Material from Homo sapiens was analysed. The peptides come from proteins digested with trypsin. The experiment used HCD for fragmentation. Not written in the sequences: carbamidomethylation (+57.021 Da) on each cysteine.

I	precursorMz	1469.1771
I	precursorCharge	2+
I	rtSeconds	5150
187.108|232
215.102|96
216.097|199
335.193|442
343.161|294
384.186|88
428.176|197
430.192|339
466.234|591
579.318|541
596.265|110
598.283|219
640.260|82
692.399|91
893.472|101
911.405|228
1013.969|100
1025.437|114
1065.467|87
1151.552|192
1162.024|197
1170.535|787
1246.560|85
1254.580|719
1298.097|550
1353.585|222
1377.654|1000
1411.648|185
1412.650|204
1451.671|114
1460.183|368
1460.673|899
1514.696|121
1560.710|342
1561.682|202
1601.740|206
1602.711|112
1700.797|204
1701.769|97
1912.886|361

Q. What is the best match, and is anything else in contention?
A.
#1 DVQSPAPSENPDVSHPEEESNIIMSTK | very high

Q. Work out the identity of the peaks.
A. 187.108 is a2, 215.102 is b2, 216.097 is int(QS), 335.193 is y3, 343.161 is b3, 384.186 is int(QSPA), 428.176 is int(PSEN), 430.192 is b4, 466.234 is y4, 579.318 is y5, 596.265 is int(PAPSEN), 598.283 is b6, 640.260 is int(PSENPD), 692.399 is y6, 893.472 is y8, 911.405 is b9, 1013.969 is y18++, 1025.437 is b10, 1151.552 is y10, 1162.024 is y21-NH3++, 1170.535 is y21++, 1254.580 is y23++, 1298.097 is y24++, 1377.654 is y12, 1411.648 is y26++, 1460.183 is precursor-H2O++, 1460.673 is precursor-NH3++, 1514.696 is y13, 1601.740 is y14, 1700.797 is y15, 1912.886 is y17

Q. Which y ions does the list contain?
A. y3, y4, y5, y6, y8, y10, y12, y13, y14, y15, y17, y18, y21, y23, y24 and y26.